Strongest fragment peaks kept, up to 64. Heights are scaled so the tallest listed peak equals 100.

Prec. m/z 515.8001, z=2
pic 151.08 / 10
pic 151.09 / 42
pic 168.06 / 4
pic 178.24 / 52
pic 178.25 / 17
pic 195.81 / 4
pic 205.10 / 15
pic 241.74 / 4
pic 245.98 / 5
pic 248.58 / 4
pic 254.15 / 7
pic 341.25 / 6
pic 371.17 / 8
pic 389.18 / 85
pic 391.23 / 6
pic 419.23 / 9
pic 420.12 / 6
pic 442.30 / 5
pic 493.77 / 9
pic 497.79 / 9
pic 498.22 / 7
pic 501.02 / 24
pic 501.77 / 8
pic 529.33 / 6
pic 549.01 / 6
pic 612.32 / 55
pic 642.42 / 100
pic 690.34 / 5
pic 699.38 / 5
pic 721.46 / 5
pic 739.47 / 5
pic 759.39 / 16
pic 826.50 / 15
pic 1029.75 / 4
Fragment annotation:
205.10 → y1
341.25 → b3
371.17 → y3-H2O
389.18 → y3
442.30 → b4
529.33 → b5
642.42 → b6
690.34 → y6
721.46 → b7-H2O
739.47 → b7
826.50 → b8
Peptide: KLVTSLPSW
Reliability: near certain
Monoisotopic mass: 1029.5859 Da
Intensity explained: 45%
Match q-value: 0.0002
Protein: Sal-like protein 2 (SALL2, Q9Y467)
Organism: Homo sapiens

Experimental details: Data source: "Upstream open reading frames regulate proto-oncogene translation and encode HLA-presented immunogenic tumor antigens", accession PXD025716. In terms of species, the sample is from Homo sapiens. Sample conditions: material: CD34-enriched hematopoietic progenitor cells from mobilized blood; clinical group: benign (no hematological malignancy); extract: HLA class I peptides (W6/32 immunoaffinity); method: nano-LC-MS/MS, Orbitrap Fusion Lumos, CID, positive. Protease treatment was omitted before the peptides were measured. Precursors were fragmented using CID.